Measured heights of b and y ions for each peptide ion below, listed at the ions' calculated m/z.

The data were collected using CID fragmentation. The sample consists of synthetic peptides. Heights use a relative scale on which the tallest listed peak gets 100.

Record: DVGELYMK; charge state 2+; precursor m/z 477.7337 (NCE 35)
215.103 24 b2+
278.153 2 y2+
401.167 3 b4+
441.217 4 y3+
514.251 2 b5+
554.301 5 y4+
677.314 2 b6+
683.343 2 y5+
740.365 100 y6+
808.355 3 b7+

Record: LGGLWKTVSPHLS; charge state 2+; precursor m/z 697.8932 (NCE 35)
228.134 3 b3+
341.218 3 b4+
356.193 9 y3+
453.246 16 y4+
471.774 2 b9++
520.300 3 b10++
527.298 13 b5+
540.278 14 y5+
584.330 5 y10++
588.830 90 b11++
612.840 2 y11++
639.346 6 y6+
641.351 11 y12++
645.372 100 b12++
655.393 15 b6+
740.394 14 y7+
756.440 3 b7+
855.509 18 b8+
868.489 12 y8+
942.541 23 b9+
1039.594 5 b10+
1054.568 11 y9+
1176.652 4 b11+
1281.695 2 y12+

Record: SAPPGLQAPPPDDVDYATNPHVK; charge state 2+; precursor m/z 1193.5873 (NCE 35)
480.293 2 y4+
651.346 2 b7+
722.383 13 b8+
766.421 1 y7+
832.899 2 y15++
929.484 5 y8+
1044.511 2 y9+
1066.026 2 y20++
1114.553 100 y21++
1120.535 2 b22++
1128.568 2 b12+
1143.579 4 y10+
1150.071 2 y22++
1243.595 1 b13+
1258.606 4 y11+
1457.691 2 b15+
1470.686 1 y13+
1567.739 3 y14+
1620.754 1 b16+
1664.792 47 y15+
1735.829 4 y16+
1906.882 2 b19+

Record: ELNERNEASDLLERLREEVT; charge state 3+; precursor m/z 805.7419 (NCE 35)
443.207 2 b7++
451.756 15 y7++
516.278 2 y8++
572.820 3 y9++
579.755 2 b10++
629.362 100 y10++
633.320 5 y5+
636.297 2 b11++
642.321 5 b5+
686.875 5 y11++
692.839 2 b12++
730.391 9 y12++
746.404 11 y6+
757.360 23 b13++
765.910 70 y13++
830.431 6 y14++
835.411 6 b14++
885.406 15 b7+
887.453 16 y15++
891.953 4 b15++
902.505 2 y7+
956.443 6 b8+
965.503 2 y16++
970.003 2 b16++
1031.548 1 y8+
1034.525 1 b17++
1043.475 3 b9+
1087.046 3 y18++
1099.046 1 b18++
1148.580 1 b19++
1158.502 59 b10+
1271.586 4 b11+
1513.713 5 b13+

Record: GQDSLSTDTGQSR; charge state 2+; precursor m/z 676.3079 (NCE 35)
262.151 6 y2+
301.114 6 b3+
390.210 5 y3+
447.231 17 y4+
501.230 25 b5+
548.279 25 y5+
588.262 8 b6+
663.306 23 y6+
689.310 3 b7+
764.353 39 y7+
804.337 9 b8+
851.385 100 y8+
905.385 6 b9+
962.406 2 b10+
964.469 17 y9+
1051.501 13 y10+
1090.465 5 b11+
1166.528 18 y11+
1177.497 2 b12+

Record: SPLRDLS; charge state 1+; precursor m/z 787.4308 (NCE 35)
298.176 8 b3+
454.277 28 b4+
490.262 23 y4+
569.304 100 b5+
603.346 23 y5+
682.388 85 b6+
700.399 40 y6+

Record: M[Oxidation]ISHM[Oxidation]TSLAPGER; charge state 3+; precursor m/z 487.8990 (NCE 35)
175.119 3 y1+
229.622 19 y4++
261.127 2 b2+
265.140 6 y5++
321.682 1 y6++
361.183 5 y3+
367.154 3 b6++
410.670 13 b7++
415.722 3 y8++
458.236 100 y4+
467.212 27 b8++
502.731 24 b9++
529.273 20 y5+
551.257 2 b10++
557.769 2 y10++
601.285 10 y11++
632.253 2 b5+
642.357 11 y6+
644.289 1 b12++
657.827 3 y12++
729.389 2 y7+
733.301 2 b6+
820.333 3 b7+
933.417 4 b8+
1004.454 6 b9+

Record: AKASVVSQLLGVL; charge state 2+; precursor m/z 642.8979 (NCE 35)
200.139 3 b2+
231.170 3 y2+
288.192 6 y3+
358.208 2 b4+
386.222 2 b8++
401.276 7 y4+
442.764 4 b9++
457.277 15 b5+
499.306 3 b10++
514.360 8 y5+
527.816 42 b11++
556.345 42 b6+
577.351 100 b12++
729.451 25 y7+
771.436 6 b8+
828.519 11 y8+
884.520 18 b9+
927.587 4 y9+
997.604 42 b10+
1054.625 33 b11+
1085.656 4 y11+
1153.694 4 b12+

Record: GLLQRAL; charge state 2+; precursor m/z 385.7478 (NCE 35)
132.102 6 y1+
171.113 20 b2+
203.139 5 y2+
284.197 24 b3+
284.682 5 b5++
300.695 100 y5++
320.200 11 b6++
357.237 2 y6++
359.240 21 y3+
412.255 6 b4+
487.299 58 y4+
568.357 6 b5+
600.383 59 y5+
639.394 19 b6+

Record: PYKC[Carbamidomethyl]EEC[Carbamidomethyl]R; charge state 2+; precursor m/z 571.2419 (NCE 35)
175.119 38 y1+
261.123 12 b2+
275.128 3 b4++
335.150 41 y2+
339.649 5 b5++
389.218 18 b3+
441.184 83 y6++
464.192 20 y3+
522.716 94 y7++
549.249 50 b4+
593.235 19 y4+
678.292 12 b5+
753.265 100 y5+
807.334 42 b6+
881.360 45 y6+
967.365 57 b7+
1044.424 10 y7+